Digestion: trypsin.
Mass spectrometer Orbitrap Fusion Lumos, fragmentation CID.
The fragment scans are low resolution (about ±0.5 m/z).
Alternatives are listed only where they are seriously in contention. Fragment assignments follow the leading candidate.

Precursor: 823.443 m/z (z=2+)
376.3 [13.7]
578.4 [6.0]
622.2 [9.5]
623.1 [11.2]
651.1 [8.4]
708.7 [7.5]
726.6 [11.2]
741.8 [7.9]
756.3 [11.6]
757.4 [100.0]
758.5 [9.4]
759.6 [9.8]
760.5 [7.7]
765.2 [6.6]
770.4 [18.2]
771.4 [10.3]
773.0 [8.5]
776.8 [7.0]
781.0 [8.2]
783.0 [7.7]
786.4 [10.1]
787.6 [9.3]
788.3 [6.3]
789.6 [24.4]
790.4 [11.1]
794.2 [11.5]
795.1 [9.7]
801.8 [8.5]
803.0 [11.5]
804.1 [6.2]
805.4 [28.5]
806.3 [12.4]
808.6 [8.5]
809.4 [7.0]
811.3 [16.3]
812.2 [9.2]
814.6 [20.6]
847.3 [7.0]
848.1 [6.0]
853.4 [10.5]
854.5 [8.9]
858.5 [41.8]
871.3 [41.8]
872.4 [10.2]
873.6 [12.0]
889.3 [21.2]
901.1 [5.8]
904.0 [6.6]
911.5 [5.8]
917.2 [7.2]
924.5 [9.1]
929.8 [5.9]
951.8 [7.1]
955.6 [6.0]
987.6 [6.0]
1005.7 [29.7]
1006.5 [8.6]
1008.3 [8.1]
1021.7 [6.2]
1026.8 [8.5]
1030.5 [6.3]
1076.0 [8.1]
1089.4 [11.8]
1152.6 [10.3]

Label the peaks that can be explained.
376.3 y1 +K[TMT6plex]; 757.4 y5; 858.5 y6 +T; 1005.7 y7 +F; 1152.6 y8 +F; 788.3 b7; 889.3 b8 +T; 987.6 y7-H2O; 770.4 b7-H2O; 871.3 b8-H2O; 814.6 precursor-H2O 2+; 758.5 y5 13C; 771.4 b7-H2O 13C; 872.4 b8-H2O 13C; 1006.5 y7 13C

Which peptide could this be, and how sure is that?
GTAYTFFTPGNLK[TMT6plex] (near certain)